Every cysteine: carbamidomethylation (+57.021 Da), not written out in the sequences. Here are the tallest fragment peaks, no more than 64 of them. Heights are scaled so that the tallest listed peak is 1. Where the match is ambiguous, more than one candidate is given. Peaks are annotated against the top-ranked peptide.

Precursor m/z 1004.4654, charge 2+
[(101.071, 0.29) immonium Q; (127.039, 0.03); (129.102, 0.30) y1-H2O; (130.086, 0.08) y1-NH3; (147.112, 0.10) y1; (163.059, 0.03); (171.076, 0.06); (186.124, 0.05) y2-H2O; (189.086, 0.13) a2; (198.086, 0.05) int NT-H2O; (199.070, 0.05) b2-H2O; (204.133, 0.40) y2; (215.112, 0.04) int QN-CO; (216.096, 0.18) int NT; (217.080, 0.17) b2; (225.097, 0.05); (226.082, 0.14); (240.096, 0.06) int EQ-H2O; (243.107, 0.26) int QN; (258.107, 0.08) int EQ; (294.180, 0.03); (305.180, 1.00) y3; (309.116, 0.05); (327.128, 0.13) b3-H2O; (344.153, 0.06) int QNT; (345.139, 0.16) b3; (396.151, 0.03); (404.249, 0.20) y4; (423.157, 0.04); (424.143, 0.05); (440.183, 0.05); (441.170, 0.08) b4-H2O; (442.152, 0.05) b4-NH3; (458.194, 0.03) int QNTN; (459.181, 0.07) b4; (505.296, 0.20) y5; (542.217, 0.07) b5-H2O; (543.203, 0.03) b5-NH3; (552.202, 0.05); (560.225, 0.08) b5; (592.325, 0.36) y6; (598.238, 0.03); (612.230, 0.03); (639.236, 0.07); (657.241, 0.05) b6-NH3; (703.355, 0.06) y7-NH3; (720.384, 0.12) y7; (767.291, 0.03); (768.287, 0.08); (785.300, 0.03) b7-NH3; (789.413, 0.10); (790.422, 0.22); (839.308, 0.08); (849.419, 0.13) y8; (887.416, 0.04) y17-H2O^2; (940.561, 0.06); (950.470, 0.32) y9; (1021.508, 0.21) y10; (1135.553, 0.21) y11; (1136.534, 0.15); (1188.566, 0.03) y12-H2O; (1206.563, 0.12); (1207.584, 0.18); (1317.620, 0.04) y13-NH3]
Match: SEQNTNQANATEQSTVTGK
Estimated confidence: high, 99%
Modifications: none | Mass error: +1.1 ppm | Share of listed intensity explained: 77% | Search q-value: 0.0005 | Order taken from the database: S1-E2, N6-A8

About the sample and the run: The protease used was trypsin. Acquisition was done on Q Exactive. Charge deconvolution was applied to those fragments whose charge was readable.